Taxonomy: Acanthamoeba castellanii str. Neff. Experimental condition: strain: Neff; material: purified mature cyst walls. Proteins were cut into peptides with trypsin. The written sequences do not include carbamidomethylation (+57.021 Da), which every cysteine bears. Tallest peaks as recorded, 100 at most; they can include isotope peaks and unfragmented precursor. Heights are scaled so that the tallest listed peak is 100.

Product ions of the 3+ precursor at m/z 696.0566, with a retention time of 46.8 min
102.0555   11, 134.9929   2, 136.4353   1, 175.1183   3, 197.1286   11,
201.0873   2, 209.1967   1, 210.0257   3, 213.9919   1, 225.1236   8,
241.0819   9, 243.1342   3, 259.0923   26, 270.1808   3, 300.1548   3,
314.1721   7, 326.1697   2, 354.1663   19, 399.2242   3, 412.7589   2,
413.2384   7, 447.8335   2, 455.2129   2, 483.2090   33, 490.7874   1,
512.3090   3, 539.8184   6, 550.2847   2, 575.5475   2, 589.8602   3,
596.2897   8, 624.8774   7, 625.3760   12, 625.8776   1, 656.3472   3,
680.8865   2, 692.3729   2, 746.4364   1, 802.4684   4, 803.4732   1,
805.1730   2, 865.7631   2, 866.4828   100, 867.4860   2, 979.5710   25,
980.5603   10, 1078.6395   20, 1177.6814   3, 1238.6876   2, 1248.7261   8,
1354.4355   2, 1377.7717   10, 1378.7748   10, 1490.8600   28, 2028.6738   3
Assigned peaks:
Imm-E: 102.0555
y1: 175.1183
a2: 197.1286
internal EA: 201.0873
b2: 225.1236
internal EE-18: 241.0819
internal IE: 243.1342
internal EE: 259.0923
internal AVV: 270.1808
internal EAV: 300.1548
internal IEA: 314.1721
a3: 326.1697
b3: 354.1663
internal EAVV: 399.2242
internal IEAV: 413.2384
a4: 455.2129
b4: 483.2090
y9^2: 539.8184
b5: 596.2897
y11^2: 624.8774
y5: 656.3472
y12-17^2: 680.8865
internal PITHKD: 692.3729
y14^2: 802.4684
y7: 866.4828
y7 isotope: 867.4860
y8: 979.5710
y9: 1078.6395
y10: 1177.6814
y11: 1248.7261
y12: 1377.7717
y12 isotope: 1378.7748
y13: 1490.8600
Interpretation: (-17.03)-QIEELIEAVVLPITHKDR
Match confidence: very high
Modifications: cyclisation to pyroglutamate on the N-terminus | Monoisotopic mass: 2085.1470 Da | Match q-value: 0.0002 | Protein: 26S protease regulatory subunit 6a, putative (ACA1_341090, L8GQP5) | Taxon: Acanthamoeba castellanii | Neutral mass: 2085.148 Da